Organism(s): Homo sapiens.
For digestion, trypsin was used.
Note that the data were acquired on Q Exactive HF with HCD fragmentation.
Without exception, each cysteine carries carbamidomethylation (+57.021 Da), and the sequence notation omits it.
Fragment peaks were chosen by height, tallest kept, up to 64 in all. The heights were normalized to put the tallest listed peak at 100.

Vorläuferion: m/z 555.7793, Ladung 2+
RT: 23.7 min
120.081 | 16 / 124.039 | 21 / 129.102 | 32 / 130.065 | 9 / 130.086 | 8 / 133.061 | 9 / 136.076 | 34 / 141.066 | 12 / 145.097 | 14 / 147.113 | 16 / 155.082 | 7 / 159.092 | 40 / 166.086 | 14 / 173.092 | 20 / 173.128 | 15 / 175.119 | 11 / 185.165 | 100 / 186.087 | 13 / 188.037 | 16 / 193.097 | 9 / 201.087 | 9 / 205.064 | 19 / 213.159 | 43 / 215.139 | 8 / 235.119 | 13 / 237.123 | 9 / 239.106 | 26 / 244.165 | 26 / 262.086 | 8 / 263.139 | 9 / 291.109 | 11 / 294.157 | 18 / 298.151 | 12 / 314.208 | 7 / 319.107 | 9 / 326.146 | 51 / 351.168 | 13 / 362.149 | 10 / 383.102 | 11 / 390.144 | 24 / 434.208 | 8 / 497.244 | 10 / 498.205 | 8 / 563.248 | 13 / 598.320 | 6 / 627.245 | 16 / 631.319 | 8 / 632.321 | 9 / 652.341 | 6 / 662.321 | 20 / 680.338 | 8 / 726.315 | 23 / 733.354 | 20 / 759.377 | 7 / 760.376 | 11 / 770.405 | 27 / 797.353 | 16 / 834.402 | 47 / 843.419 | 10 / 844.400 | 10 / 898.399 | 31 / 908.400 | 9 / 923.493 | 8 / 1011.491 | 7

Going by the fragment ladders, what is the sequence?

Neutral mass 1109.544 Da (precursor m/z 555.7793, 2+).

For the y series, read from the C-terminus and start from water plus a proton (19.018):
y1 147.113: +128.095 = K
y3 351.168: +204.055 = possibly G + M(+15.99) (order not shown)
y4 498.205: +147.037 = M(+15.99)
y5 627.245: +129.040 = E
y6 726.315: +99.070 = V
y7 797.353: +71.038 = A
y8 898.399: +101.046 = T
y9 1011.491: +113.092 = L/I
What is left from the last y ion to MH+: 99.06 = V

b-ion series, N-terminus onward, starting at 1.007 (a proton):
b2 213.159: +212.152 = possibly L/I + V (order not shown)
b3 314.208: +101.049 = T

Combined: VLTAVEM[Oxidation](204.055 Da)K. These steps give only the mass of each gap. Read L as L or I.

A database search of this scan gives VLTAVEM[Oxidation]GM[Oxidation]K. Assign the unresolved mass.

The gap of 204.055 is GM[Oxidation], calculated 204.057.
Calculated mass 1109.546 Da; observed 1109.544 Da.

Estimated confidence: 99%
Matched peaks:
129.102 y1-18
130.086 y1-17
147.113 y1
185.165 a2
213.159 b2
314.208 b3
351.168 y3
434.208 y4-64
497.244 y9-18^2
498.205 y4
563.248 y5-64
627.245 y5
662.321 y6-64
726.315 y6
733.354 y7-64
797.353 y7
834.402 y8-64
898.399 y8
1011.491 y9